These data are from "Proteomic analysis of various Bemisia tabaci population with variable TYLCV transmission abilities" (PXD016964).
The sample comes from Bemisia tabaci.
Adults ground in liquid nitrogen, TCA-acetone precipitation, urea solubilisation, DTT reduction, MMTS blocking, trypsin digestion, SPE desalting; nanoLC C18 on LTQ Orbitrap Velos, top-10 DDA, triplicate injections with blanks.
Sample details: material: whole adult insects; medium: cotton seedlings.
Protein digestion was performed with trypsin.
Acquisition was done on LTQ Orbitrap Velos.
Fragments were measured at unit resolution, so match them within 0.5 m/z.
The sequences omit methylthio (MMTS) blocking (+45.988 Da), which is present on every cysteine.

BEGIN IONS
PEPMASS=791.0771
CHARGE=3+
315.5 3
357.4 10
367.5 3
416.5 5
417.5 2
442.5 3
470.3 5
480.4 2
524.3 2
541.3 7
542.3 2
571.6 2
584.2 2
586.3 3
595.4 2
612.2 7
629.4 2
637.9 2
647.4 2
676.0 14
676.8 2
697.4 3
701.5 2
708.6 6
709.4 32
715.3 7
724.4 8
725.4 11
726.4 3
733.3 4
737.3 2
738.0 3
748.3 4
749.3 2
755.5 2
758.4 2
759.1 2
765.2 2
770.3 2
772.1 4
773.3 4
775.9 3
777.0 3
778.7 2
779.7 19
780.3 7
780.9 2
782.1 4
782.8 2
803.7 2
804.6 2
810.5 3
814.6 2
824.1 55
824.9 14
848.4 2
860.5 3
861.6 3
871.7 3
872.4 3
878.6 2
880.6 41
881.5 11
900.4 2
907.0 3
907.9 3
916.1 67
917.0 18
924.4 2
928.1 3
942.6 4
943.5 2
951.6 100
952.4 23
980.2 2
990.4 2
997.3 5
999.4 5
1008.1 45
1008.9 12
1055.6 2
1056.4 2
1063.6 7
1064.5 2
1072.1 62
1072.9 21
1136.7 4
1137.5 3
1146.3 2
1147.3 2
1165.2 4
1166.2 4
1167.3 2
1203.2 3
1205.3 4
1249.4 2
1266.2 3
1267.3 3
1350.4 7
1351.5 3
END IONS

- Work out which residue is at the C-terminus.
  That is lysine (K).

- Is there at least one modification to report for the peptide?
  No modifications to list.

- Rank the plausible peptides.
  VEQIAAIAQELNTLEYHDSVK (prob. 0.99)

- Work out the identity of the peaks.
  357.4 = b3; 470.3 = b4; 541.3 = b5; 542.3 = b5 isotope; 612.2 = b6; 724.4 = y12++; 725.4 = b7; 726.4 = b7 isotope; 748.3 = y6; 749.3 = y6 isotope; 824.1 = y14++; 880.6 = y15++; 916.1 = y16++; 951.6 = y17++; 990.4 = y8; 1008.1 = y18++; 1072.1 = y19++; 1136.7 = y20++

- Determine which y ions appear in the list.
  y6, y8, y12, y14, y15, y16, y17, y18, y19 and y20.